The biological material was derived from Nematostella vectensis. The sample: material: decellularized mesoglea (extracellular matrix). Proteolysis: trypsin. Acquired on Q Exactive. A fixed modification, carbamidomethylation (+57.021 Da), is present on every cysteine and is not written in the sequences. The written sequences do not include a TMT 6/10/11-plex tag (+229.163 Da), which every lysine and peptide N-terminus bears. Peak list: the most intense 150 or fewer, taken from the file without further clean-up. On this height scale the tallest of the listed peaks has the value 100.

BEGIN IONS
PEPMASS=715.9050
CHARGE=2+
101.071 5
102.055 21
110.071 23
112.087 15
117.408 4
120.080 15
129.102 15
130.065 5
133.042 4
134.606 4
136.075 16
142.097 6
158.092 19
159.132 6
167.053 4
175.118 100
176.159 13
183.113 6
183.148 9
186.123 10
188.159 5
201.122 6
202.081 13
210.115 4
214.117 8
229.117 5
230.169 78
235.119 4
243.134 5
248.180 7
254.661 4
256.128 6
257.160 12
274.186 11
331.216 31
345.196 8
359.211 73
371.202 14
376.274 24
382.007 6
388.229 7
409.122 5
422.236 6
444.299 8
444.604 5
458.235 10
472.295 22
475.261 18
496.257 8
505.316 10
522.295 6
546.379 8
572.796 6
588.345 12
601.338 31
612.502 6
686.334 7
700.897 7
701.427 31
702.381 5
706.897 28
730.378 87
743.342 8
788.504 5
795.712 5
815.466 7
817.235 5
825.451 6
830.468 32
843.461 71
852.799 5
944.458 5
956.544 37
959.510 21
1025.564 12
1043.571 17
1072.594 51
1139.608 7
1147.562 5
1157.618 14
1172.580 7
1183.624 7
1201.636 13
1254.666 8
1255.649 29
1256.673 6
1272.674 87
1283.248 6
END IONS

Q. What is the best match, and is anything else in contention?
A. ELEELISNVR (very strong, 99%)

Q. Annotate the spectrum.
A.
175.118 → y1
730.378 → b4
230.169 → intact tag
359.211 → b1
843.461 → b5
1072.594 → y9
956.544 → b6
830.468 → y7
601.338 → b3
701.427 → y6
331.216 → a1
706.897 → p-18^2
472.295 → b2
959.510 → y8
102.055 → Imm-E
158.092 → y1-17
475.261 → y4
1043.571 → b7
112.087 → Imm-R-17
1157.618 → b8
371.202 → y3-17
202.081 → SN internal
1025.564 → b7-18
257.160 → y2-17
588.345 → y5
274.186 → y2
458.235 → y4-17
186.123 → NV-28 internal
214.117 → NV internal
444.299 → a2
1139.608 → b8-18
815.466 → a5
388.229 → y3
201.122 → IS internal
183.113 → IS-18 internal
825.451 → b5-18
243.134 → LE internal
702.381 → a4

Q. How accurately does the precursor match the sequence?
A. Computed m/z 715.9063, giving -1.7 ppm error.

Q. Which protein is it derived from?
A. Dynein heavy chain linker domain-containing protein (NEMVEDRAFT_v1g101522, A7S282), residues 287 to 296.